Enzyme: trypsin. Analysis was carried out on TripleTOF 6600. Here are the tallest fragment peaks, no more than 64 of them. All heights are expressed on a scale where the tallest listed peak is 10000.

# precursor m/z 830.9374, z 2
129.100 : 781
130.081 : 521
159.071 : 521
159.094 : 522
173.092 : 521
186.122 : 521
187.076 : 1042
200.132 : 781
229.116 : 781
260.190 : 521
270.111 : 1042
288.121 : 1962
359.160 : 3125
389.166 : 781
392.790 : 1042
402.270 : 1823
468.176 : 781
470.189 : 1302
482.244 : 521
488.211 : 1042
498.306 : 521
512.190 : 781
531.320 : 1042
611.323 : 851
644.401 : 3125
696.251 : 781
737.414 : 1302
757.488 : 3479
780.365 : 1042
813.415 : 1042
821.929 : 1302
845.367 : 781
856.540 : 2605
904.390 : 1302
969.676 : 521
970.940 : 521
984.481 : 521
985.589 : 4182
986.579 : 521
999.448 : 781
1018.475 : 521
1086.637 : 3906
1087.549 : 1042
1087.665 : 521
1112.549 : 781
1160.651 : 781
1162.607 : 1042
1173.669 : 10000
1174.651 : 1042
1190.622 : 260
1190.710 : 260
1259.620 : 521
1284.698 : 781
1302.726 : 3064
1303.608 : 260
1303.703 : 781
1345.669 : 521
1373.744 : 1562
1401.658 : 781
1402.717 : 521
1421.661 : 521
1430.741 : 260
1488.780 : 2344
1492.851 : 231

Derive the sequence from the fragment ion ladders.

At charge 2+, a precursor m/z of 830.9374 gives a neutral mass of 1659.860 Da.

y series | from C-terminus | start H2O + H+ (19.018):
y? 402.270: +383.252 = a stretch that the mass alone does not identify
y? 531.320: +129.050 = E
y? 644.401: +113.081 = L/I
y? 757.488: +113.087 = L/I
y? 856.540: +99.052 = V
y? 985.589: +129.049 = E
y? 1086.637: +101.048 = T
y? 1173.669: +87.032 = S
y? 1302.726: +129.057 = E
y? 1373.744: +71.018 = A
y? 1488.780: +115.036 = D
End of the y ladder to MH+: 172.09 = a gap consistent with A + T

b series | from N-terminus | start H+ (1.007):
b2 173.092: +172.085 = a gap consistent with A + T
b3 288.121: +115.029 = D
b4 359.160: +71.039 = A
b? 904.390: +545.230 = a stretch that the mass alone does not identify
b? 1259.620: +355.230 = a stretch that the mass alone does not identify
Remainder from the last b ion to MH+ minus water: 383.24 = a stretch that the mass alone does not identify

These singly charged ions give only part of the sequence: <172.085>DAESTEVLLE<383.252>. Any L could be I.

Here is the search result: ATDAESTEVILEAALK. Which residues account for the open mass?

AT weighs 172.085, for the gap of 172.085.
AALK weighs 383.253, for the gap of 383.252.
The peptide's calculated mass is 1659.857 Da.

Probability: 99%
Annotated peaks:
  402.270 y_4
  531.320 y_5
  644.401 y_6
  757.488 y_7
  856.540 y_8
  985.589 y_9
  1086.637 y_10
  1173.669 y_11
  1302.726 y_12
  1373.744 y_13
  1488.780 y_14
  173.092 b_2
  288.121 b_3
  359.160 b_4
  904.390 b_9
  1259.620 b_12
  1401.658 b_14
  1284.698 y_12-18
  270.111 b_3-18
  470.189 b_5-18
  999.448 b_10-18
  1112.549 b_11-18
  821.929 prec-18(2+)
  389.166 internal-AEST